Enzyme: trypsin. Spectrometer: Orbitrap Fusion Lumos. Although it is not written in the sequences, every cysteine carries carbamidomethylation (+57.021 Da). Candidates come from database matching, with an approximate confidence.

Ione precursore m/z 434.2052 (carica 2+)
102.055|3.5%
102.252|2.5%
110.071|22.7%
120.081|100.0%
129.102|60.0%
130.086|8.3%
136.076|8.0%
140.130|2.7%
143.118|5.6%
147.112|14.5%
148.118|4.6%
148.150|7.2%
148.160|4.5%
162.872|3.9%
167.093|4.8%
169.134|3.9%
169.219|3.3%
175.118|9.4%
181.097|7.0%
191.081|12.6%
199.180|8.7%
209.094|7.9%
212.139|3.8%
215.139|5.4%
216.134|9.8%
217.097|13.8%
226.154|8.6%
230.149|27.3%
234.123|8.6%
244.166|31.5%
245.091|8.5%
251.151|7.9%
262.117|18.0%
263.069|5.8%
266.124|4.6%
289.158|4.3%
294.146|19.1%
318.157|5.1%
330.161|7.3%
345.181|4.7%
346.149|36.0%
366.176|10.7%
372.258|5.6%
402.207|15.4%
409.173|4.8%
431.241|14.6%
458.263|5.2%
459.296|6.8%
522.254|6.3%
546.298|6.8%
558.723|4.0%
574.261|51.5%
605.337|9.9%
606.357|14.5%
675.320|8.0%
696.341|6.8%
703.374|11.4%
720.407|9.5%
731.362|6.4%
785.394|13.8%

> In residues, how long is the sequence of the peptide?
7 residues.

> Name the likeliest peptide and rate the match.
(pyro)-QPHLDM(ox)K - 99%

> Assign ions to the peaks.
y1-H2O (129.102); b5 (574.261); b3 (346.149); y2-CH4SO (230.149); immonium H (110.071); y2 (294.146); precursor-CH4SO^2 (402.207); y1 (147.112); b2-H2O (191.081); HLD internal (366.176); y1-NH3 (130.086); b2 (209.094); y5^2 (330.161); a2 (181.097); y4 (522.254); a3 (318.157); y3 (409.173)

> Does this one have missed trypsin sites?
Zero missed sites.

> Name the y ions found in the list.
y1, y2, y3, y4 and y5.